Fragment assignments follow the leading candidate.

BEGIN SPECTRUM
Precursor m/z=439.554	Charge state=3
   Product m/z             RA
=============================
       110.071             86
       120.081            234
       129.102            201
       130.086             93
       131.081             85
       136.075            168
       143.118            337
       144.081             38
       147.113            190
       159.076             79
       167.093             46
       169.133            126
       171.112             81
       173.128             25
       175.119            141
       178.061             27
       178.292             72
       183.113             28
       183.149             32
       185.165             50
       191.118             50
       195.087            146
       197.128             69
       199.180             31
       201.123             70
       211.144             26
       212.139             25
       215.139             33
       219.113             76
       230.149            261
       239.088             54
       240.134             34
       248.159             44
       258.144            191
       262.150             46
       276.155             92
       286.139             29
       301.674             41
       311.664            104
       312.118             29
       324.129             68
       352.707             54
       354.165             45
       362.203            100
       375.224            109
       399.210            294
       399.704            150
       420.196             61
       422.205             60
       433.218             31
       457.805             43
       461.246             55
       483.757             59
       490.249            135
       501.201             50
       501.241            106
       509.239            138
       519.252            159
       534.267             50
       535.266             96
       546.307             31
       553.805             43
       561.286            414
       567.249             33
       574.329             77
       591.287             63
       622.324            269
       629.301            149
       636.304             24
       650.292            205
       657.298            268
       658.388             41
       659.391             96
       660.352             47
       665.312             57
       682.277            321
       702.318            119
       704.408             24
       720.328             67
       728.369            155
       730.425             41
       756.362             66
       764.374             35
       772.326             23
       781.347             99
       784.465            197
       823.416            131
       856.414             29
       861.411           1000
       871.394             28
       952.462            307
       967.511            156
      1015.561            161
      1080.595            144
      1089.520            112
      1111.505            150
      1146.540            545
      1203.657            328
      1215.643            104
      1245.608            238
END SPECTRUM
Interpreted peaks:
y1 +K	147.113
y2 +E	276.155
y3 +V	375.224
y4 +D	490.249
y5 +A	561.286
y6 +V	660.352
y7 +Y	823.416
y8 +E	952.462
y9 +H	1089.520
y10 +G	1146.540
y11 +V	1245.608
b2 +AV	171.112
b6	657.298
b7 +V	756.362
y1-H2O	129.102
y1-NH3	130.086
y2-H2O	258.144
a2	143.118
a6	629.301
a7	728.369
int(VAD)	286.139
int(GHE)	324.129
imm(H)	110.071
imm(Y)	136.075
What it could be:
1. AVGHEYVADVEK (0.99)
Elemental formula: C58H89N15O20 | Calculated monoisotopic mass: 1315.6408 Da | Backbone bonds with an ion: 11 of 11 | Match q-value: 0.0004 | Organism: Mus musculus | Observed mass: 1315.640 Da | Peptide ends: one end was not made by the enzyme | Order not fixed by the main ion series: none

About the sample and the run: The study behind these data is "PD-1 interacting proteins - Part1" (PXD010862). Sample from Mus musculus. Recorded for this sample: material: CD4+ effector T cells; extract: Strep-Tactin affinity purification of PD-1 complexes. Enzymatic digestion was performed using trypsin. Acquired on Orbitrap Fusion Lumos. Note that fragments of known charge are reported as if singly charged.